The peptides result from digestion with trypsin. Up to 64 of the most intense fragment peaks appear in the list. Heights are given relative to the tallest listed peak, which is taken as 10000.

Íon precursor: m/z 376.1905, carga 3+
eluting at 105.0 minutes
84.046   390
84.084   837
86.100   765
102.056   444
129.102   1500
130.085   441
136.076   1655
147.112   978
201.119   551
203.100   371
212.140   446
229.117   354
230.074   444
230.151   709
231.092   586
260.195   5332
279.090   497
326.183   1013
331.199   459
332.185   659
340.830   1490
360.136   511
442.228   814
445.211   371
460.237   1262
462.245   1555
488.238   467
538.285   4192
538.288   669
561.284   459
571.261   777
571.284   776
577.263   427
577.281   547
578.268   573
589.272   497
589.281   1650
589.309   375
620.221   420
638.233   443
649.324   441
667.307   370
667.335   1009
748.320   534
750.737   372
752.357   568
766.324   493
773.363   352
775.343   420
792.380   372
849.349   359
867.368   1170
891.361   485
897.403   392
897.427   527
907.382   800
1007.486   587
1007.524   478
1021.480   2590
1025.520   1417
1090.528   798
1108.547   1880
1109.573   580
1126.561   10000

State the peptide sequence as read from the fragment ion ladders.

The precursor at m/z 376.1905 with charge 3+ has a neutral mass of 1125.550 Da.

For the y series, read from the C-terminus and start from water plus a proton (19.018):
y1 147.112: +128.094 = K
y2 260.195: +113.083 = L/I
y4 538.288: +278.093 = maybe D + Y, or F + M, or M + M(+15.99); order not shown
y5 667.335: +129.047 = E
y7 897.427: +230.092 = maybe E + T, or M + V; order not shown
y8 1025.520: +128.093 = K
What remains between the final y ion and the whole peptide (MH+)? 101.04 = T

b-ion series, N-terminus onward, starting at 1.007 (a proton):
b2 230.151: +229.144 = maybe K + T; order not shown
b3 331.199: +101.048 = T
b4 460.237: +129.038 = E
b5 589.281: +129.044 = E
b6 752.357: +163.076 = Y
b7 867.368: +115.011 = D
From: last b ion; to: whole peptide (MH+ - H2O); difference: 241.18 = maybe K + L/I; order not shown

The matching peptide is TKTEEYDLK; 1125.555 Da is its calculated mass. These steps cannot tell L from I.

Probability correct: 99%
Ion assignments:
84.046	imm(E-H2O)
102.056	imm(E)
129.102	y1-H2O+
130.085	y1-NH3+
136.076	imm(Y)
147.112	y1+
212.140	b2-H2O+
230.151	b2+
260.195	y2+
331.199	b3+
442.228	b4-H2O+
460.237	b4+
488.238	int(KTEE)
538.288	y4+
571.261	b5-H2O+
589.281	b5+
649.324	y5-H2O+
667.335	y5+
752.357	b6+
849.349	b7-H2O+
867.368	b7+
897.427	y7+
1007.486	y8-H2O+
1025.520	y8+
1126.561	precursor+